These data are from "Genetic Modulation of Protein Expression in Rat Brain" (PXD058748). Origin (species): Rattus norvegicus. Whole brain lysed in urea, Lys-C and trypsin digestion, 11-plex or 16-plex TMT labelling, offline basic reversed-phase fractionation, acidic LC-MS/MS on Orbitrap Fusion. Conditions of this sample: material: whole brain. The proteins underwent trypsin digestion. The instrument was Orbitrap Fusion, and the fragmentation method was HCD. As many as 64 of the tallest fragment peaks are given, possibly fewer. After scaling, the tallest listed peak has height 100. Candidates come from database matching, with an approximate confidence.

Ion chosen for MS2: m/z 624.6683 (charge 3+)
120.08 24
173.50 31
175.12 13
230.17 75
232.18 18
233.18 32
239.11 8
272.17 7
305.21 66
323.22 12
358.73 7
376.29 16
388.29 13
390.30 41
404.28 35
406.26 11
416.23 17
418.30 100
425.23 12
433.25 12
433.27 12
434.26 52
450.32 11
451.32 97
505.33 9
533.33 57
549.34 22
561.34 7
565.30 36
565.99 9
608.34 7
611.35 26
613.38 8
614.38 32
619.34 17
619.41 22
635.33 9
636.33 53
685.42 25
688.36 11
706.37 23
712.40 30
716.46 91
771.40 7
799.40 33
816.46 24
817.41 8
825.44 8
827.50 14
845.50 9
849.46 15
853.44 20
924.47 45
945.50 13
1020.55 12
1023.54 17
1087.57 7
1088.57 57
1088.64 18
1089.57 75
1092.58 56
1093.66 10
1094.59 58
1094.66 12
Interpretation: [TMTpro]-QGESFAVHTC[Carbamidomethyl]K[TMTpro], probability 99%
Modifications: a TMTpro tag on the N-terminus, carbamidomethylation on C10 and a TMTpro tag on K11
Chemical formula: C69[13C]14H132N18[15N]4O24S
Monoisotopic mass: 1870.9857 Da
Precursor error: -1.4 ppm
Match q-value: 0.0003
Source protein: WD repeat domain 20 (Wdr20, A0A8I6A891)
Position in protein: 269-279
Neutral mass: 1870.983 Da
Fragment annotation:
120.08 24 immonium F
173.50 31 unassigned
175.12 13 unassigned
230.17 75 unassigned
232.18 18 unassigned
233.18 32 unassigned
239.11 8 unassigned
272.17 7 unassigned
305.21 66 whole tag
323.22 12 unassigned
358.73 7 unassigned
376.29 16 unassigned
388.29 13 unassigned
390.30 41 unassigned
404.28 35 unassigned
406.26 11 unassigned
416.23 17 y4-H2O^2+
418.30 100 unassigned
425.23 12 y4^2+
433.25 12 unassigned
433.27 12 b1
434.26 52 unassigned
450.32 11 unassigned
451.32 97 y1
505.33 9 unassigned
533.33 57 unassigned
549.34 22 unassigned
561.34 7 unassigned
565.30 36 unassigned
565.99 9 unassigned
608.34 7 unassigned
611.35 26 y2
613.38 8 unassigned
614.38 32 unassigned
619.34 17 b3
619.41 22 unassigned
635.33 9 unassigned
636.33 53 unassigned
685.42 25 unassigned
688.36 11 b4-H2O
706.37 23 b4
712.40 30 y3
716.46 91 unassigned
771.40 7 unassigned
799.40 33 unassigned
816.46 24 unassigned
817.41 8 unassigned
825.44 8 a5
827.50 14 unassigned
845.50 9 unassigned
849.46 15 y4
853.44 20 b5
924.47 45 b6
945.50 13 unassigned
1020.55 12 unassigned
1023.54 17 b7
1087.57 7 unassigned
1088.57 57 unassigned
1088.64 18 unassigned
1089.57 75 unassigned
1092.58 56 unassigned
1093.66 10 unassigned
1094.59 58 unassigned
1094.66 12 unassigned